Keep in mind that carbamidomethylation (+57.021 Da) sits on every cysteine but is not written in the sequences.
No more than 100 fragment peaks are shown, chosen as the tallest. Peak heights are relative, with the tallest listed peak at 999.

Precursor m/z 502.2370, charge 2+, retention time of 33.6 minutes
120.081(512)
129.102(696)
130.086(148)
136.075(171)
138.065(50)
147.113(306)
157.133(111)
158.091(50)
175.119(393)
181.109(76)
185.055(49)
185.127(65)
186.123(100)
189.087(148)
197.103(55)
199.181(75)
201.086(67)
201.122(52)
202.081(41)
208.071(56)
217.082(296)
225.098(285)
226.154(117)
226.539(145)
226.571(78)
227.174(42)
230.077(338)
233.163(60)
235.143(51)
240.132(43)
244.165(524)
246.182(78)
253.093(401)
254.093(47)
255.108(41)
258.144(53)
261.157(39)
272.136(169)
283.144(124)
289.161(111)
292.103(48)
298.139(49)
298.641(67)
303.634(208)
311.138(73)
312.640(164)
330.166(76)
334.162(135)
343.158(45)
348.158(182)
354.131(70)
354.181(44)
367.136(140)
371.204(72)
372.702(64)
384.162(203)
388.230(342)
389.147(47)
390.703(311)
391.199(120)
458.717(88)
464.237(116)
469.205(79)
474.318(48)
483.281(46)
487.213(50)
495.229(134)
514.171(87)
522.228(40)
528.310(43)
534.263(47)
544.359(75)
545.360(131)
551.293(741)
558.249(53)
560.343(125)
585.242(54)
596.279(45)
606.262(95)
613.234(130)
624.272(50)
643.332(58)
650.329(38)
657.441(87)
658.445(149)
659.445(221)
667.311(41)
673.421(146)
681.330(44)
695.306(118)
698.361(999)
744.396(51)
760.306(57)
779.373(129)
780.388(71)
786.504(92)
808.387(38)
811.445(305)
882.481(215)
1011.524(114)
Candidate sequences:
1. SHECVFPK, 99%
Modified residues: only the fixed ones
Elemental formula: C44H66N12O13S
Calculated monoisotopic mass: 1002.4593 Da
Protein: Alcohol dehydrogenase, class IV (Ferpe_1132, H9UCJ0)
Taxon: Fervidobacterium pennivorans
Neutral mass: 1002.459 Da
Specificity: one end was not made by the enzyme
What each peak is: 129.102 = y1-H2O; 244.165 = y2; 120.081 = imm. F; 147.113 = y1; 225.098 = b2; 130.086 = y1-NH3; 613.234 = b5; 779.373 = y6; 226.154 = y2-H2O; 458.717 = y7++; 514.171 = b4; 760.306 = b6; 197.103 = a2; 585.242 = a5; 650.329 = y5

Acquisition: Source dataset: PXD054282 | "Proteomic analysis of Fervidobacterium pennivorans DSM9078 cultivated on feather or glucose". Biological source: Fervidobacterium pennivorans DSM 9078. The sample: strain: DSM 9078; genome: CP003260. Protease for the digest: trypsin. Analysis was carried out on Orbitrap Exploris 480.